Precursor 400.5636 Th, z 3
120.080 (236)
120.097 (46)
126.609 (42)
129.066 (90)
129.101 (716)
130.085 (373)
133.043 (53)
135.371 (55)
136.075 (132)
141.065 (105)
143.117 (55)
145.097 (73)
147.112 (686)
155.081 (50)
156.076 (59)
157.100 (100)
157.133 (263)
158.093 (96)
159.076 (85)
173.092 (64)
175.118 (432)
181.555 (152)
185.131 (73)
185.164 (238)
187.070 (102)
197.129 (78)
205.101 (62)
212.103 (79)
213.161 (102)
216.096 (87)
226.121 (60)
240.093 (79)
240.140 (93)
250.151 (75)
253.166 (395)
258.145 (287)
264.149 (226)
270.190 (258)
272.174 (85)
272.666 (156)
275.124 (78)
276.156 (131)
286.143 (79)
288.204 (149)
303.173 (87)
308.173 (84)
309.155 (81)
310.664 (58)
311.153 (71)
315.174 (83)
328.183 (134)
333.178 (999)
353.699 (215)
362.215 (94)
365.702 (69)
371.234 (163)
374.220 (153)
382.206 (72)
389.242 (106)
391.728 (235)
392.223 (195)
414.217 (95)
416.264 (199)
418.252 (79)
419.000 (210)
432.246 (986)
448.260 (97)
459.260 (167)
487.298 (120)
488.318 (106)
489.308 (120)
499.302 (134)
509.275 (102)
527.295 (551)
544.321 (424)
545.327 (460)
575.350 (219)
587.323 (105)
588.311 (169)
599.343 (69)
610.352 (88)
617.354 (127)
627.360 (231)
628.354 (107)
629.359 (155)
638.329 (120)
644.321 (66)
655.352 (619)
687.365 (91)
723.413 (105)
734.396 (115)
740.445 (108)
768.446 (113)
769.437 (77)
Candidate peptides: {"LREQQLVGEK": "high"}
Mods: none | Molecular formula: C51H90N16O17 | Theoretical neutral mass: 1198.6670 Da | Mass error: +1.7 ppm | Share of listed intensity explained: 52% | Bonds covered: 7 of 9 | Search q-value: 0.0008 | From protein: Dystroglycan 1 (DAG1, Q14118) | Location: 540-549 | Observed mass: 1198.669 Da | Order not shown by the fragments: L1-R2, E3-Q4
Matched peaks: 147.112 (y1); 276.156 (y2); 333.178 (y3); 432.246 (y4); 545.327 (y5); 270.190 (b2); 527.295 (b4); 264.149 (b4^2); 655.352 (b5); 328.183 (b5^2); 768.446 (b6); 129.101 (y1-18); 130.085 (y1-17); 258.145 (y2-18); 392.223 (y7-18^2); 253.166 (b2-17); 382.206 (b3-17); 509.275 (b4-18); 638.329 (b5-17); 371.234 (a3); 499.302 (a4); 627.360 (a5); 740.445 (a6); 159.076 (internal-GE-28); 185.164 (internal-LV-28); 187.070 (internal-GE); 213.161 (internal-LV)

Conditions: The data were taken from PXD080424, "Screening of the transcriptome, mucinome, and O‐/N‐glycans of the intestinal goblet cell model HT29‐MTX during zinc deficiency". Sample origin: Homo sapiens. Lysate or supernatant filtered and concentrated; mucins enriched with StcE(E447D) beads, eluted in SDC, reduced and alkylated, digested with mucinase SmE then trypsin, desalted on Strata-X SPE; label-free LC-MS/MS on an Orbitrap Eclipse. The peptides come from proteins digested with trypsin. The spectra come from Orbitrap Eclipse, and fragmentation was by HCD.